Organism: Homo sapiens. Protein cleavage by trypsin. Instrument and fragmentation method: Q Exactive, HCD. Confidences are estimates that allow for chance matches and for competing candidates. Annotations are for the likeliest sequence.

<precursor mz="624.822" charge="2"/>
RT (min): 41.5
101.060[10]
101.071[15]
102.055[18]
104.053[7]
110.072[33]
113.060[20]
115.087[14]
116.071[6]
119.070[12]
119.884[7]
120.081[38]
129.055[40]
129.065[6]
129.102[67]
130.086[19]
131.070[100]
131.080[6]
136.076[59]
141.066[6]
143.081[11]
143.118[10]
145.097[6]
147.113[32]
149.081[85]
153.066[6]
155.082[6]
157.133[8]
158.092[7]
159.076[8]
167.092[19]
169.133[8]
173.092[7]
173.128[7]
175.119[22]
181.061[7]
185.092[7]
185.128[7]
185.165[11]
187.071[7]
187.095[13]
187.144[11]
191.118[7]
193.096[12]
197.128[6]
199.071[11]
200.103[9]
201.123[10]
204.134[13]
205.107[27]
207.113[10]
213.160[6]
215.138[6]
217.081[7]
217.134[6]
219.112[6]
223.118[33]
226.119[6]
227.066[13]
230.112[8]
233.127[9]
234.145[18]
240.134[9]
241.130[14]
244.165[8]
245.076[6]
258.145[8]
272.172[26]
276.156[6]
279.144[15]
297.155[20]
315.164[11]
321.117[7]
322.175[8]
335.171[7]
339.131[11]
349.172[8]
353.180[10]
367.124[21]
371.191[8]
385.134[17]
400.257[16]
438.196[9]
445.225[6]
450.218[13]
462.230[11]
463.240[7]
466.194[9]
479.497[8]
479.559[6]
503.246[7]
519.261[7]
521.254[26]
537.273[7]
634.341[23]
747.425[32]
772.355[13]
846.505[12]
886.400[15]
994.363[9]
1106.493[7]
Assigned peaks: 147.113: y1, 234.145: y2, 349.172: y3, 450.218: y4, 521.254: y5, 634.341: y6, 747.425: y7, 245.076: b2, 129.102: y1-H2O, 130.086: y1-NH3, 503.246: y5-H2O, 227.066: b2-H2O, 385.134: b4-H2O, 102.055: a1, 217.081: a2
Possible peptides:
  EDGTVLLATDSK (99%)
Formula: C52H89N13O22 | Matched intensity: 21% | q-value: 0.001 | From protein: Nuclear receptor subfamily 2 group C member 2 (NR2C2, P49116) | Organism: Homo sapiens